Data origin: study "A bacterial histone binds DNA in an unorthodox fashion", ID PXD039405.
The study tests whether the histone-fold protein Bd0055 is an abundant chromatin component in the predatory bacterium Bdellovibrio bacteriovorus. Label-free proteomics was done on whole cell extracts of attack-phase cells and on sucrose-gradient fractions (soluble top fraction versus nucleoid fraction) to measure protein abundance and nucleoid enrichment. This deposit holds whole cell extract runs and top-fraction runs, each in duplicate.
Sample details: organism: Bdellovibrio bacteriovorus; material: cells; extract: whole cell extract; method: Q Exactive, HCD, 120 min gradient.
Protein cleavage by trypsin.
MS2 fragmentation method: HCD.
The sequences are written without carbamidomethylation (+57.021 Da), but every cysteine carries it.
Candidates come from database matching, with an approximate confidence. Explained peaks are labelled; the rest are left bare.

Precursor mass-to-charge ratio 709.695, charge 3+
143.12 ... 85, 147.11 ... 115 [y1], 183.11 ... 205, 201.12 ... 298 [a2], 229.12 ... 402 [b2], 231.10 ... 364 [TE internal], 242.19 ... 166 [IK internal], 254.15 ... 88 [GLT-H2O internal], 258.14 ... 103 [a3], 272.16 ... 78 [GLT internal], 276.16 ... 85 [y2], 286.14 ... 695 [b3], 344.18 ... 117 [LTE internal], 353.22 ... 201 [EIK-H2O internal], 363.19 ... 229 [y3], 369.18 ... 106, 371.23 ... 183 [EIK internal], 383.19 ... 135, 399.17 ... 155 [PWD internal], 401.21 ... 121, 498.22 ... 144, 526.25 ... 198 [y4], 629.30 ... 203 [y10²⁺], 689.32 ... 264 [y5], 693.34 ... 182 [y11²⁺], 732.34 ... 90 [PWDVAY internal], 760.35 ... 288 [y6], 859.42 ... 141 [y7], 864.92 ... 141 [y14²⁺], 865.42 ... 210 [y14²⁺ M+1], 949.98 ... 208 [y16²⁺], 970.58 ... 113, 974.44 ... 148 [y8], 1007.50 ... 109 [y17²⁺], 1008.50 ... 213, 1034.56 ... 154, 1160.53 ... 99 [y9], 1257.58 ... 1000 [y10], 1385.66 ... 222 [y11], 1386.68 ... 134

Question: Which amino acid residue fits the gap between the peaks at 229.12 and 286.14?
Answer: Subtraction gives 57.02, which matches the residue mass of glycine (G) (57.02).

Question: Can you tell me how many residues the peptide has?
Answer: A total of 18 residues.

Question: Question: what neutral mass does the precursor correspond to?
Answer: In daltons, 2126.063, from (m/z − 1.00728) × 3.

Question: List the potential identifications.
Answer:
1) LDGLTEIKPWDVAYYSEK, probability 99%

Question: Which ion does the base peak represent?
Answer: m/z 1257.58: y10, the last 10 residues (PWDVAYYSEK), charge 1+.

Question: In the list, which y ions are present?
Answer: y1, y2, y3, y4, y5, y6, y7, y8, y9, y10, y11, y14, y16 and y17.

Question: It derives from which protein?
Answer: Peptidyl-dipeptidase (dcp, Q6MII6, Bdellovibrio bacteriovorus), residues 325 to 342.

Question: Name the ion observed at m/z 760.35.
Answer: That's y6 at m/z 760.35, in other words the last 6 residues (AYYSEK), charge 1+.